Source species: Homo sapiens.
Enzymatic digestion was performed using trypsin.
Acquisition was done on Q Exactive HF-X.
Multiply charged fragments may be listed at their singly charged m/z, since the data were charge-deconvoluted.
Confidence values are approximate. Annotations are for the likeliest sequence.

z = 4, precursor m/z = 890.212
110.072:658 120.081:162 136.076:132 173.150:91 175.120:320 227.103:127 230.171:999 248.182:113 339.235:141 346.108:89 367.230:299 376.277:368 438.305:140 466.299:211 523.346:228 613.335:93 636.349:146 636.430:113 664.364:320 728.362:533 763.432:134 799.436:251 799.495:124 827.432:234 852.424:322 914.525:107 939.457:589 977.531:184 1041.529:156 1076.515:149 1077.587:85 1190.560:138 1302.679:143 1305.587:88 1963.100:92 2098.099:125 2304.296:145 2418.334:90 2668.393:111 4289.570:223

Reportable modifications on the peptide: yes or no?
Yes (a TMT 6/10/11-plex tag on the N-terminus, oxidation on M3 and a TMT 6/10/11-plex tag on K12).

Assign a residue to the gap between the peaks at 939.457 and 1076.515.
The spacing of 137.058 matches histidine (H), whose residue mass is 137.059.

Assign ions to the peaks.
230.171: intact tag
110.072: immonium H
939.457: y8
728.362: b4
852.424: y7
175.120: y1
664.364: b4-CH4SO
367.230: b1
799.436: a5
827.432: b5
466.299: b2
977.531: b7-CH4SO
120.081: immonium F
1041.529: b7
1076.515: y9
636.349: y5
2304.296: b17-CH4SO
339.235: a1
438.305: a2
1190.560: y10
763.432: b5-CH4SO
613.335: b3
1963.100: b14-CH4SO
2418.334: b18-CH4SO
1305.587: y11

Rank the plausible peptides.
(+229.16)-HVM(+15.99)DVVDEELSK(+229.16)LGLLDNHSSEFNVTR
Conf.: 0.99

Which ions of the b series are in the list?
b1, b2, b3, b4, b5 and b7.

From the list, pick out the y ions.
y1, y5, y7, y8, y9, y10 and y11.

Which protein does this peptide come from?
Lon protease homolog, mitochondrial (LONP1, P36776), residues 433 to 459.

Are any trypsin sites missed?
1 left uncut: after K12.